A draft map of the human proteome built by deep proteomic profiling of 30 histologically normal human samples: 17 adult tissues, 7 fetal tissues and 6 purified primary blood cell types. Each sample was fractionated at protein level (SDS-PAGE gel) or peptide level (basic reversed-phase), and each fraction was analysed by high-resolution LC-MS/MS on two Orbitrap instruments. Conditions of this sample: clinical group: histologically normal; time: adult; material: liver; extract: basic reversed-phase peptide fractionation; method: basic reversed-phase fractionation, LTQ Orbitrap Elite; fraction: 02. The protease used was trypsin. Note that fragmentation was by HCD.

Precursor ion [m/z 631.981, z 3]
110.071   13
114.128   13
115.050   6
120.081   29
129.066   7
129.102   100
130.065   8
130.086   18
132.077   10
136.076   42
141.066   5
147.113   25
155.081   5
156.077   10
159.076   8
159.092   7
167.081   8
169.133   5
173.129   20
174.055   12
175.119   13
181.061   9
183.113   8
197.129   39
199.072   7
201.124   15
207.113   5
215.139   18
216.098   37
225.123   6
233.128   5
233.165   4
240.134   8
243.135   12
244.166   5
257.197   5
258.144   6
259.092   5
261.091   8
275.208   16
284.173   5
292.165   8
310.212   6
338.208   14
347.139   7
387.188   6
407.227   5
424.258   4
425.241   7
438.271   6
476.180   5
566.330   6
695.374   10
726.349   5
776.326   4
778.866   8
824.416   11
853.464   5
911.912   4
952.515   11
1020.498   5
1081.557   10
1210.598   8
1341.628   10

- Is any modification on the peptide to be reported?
  Yes (cyclisation to pyroglutamate on the N-terminus).

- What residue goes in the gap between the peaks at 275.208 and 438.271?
  The gap is 163.063, which matches tyrosine (Y), residue mass 163.063.

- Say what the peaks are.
  y_1 at 147.113, y_2 at 275.208, y_3 at 438.271, y_4 at 566.330, y_5 at 695.374, y_6 at 824.416, y_7 at 952.515, y_8 at 1081.557, y_9 at 1210.598, y_10 at 1341.628, y_12++ at 778.866, b_2 at 225.123, b_3 at 338.208, b_4 at 425.241, y_1-H2O at 129.102, y_1-NH3 at 130.086, y_2-H2O at 257.197, y_11-H2O++ at 726.349, b_2-H2O at 207.113, b_4-H2O at 407.227, a_2 at 197.129, a_3 at 310.212, SQM internal at 347.139, EEK internal at 387.188, SQME internal at 476.180, immonium Y at 136.076

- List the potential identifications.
  (-17.03)-QLLSQMEEKEEQYKK [0.99]

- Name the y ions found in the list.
  y1, y2, y3, y4, y5, y6, y7, y8, y9, y10 and y12.

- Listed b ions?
  b2, b3 and b4.

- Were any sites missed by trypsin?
  2, on the C-terminal side of K9 and K14.